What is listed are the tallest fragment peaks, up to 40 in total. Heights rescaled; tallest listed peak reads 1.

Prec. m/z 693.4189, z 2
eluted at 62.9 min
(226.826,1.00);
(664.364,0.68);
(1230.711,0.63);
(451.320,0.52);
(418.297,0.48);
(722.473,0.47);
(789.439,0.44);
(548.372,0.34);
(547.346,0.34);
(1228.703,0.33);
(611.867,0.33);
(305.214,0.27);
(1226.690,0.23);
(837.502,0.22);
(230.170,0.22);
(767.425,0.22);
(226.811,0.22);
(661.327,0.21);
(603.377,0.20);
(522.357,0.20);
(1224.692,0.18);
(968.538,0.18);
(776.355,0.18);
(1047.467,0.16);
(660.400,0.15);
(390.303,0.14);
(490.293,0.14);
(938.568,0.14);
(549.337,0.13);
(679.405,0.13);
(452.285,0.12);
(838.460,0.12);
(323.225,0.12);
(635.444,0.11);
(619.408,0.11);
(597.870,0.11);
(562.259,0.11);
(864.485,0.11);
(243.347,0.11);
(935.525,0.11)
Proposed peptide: (tmtpro)-LMDSIAK(tmtpro) (confidence 99%)
Mods: a TMTpro tag on the N-terminus and a TMTpro tag on K7; Chemical formula: C49[13C]14H110N10[15N]4O17S; Calculated mass: 1384.8245 Da; Bonds covered: 6 of 6; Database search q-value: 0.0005
Peak annotations:
664.364 → b3
451.320 → y1
418.297 → b1
722.473 → y4
305.214 → whole tag
837.502 → y5
522.357 → y2
968.538 → y6
390.303 → a1
549.337 → b2
635.444 → y3
864.485 → b5
935.525 → b6

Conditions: Proteolysis was carried out with trypsin. The instrument was Orbitrap Fusion Lumos.